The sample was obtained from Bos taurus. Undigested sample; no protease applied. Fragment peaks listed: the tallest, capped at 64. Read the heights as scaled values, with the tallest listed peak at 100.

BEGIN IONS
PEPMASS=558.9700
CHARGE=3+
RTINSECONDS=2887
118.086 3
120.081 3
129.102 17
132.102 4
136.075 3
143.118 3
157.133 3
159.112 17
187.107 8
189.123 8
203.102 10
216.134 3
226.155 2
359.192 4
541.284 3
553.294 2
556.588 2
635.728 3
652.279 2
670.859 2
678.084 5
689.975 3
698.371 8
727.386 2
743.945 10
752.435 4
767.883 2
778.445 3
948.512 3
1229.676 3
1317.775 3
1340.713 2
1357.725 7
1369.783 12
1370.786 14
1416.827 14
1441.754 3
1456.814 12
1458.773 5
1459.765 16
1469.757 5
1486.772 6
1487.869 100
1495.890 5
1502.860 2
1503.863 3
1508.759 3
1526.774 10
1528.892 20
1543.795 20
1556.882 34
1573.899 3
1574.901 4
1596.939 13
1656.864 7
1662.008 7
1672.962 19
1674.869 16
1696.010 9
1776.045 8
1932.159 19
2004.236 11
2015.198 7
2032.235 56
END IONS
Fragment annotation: {"132.102": "y(1) +L", "189.123": "y(2) +G", "948.512": "y(8)", "1459.765": "y(12)", "216.134": "b(2) +SK", "727.386": "b(6)", "1229.676": "b(10)", "1357.725": "b(11) +Q", "1486.772": "b(12) +E", "1543.795": "b(13) +G", "1441.754": "y(12)-H2O", "1340.713": "b(11)-NH3", "670.859": "b(11)-NH3^2", "1469.757": "b(12)-NH3", "1526.774": "b(13)-NH3", "1458.773": "a(12)", "553.294": "precursor-NH3^3", "120.081": "imm F"}
Shortlist:
  SKNIFHFKINQEGL, 0.90
Modified residues: none
Molecular formula: C77H119N21O21
Calculated monoisotopic mass: 1673.8889 Da
Mass error: -0.5 ppm
Explained intensity: 17%
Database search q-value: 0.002
Protein: Apolipoprotein B (APOB, E1BNR0)
Position in protein: 1720-1733
Precursor neutral mass: 1673.888 Da
Residues whose order the peaks leave open: S1-K2, N3-H6, F7-N10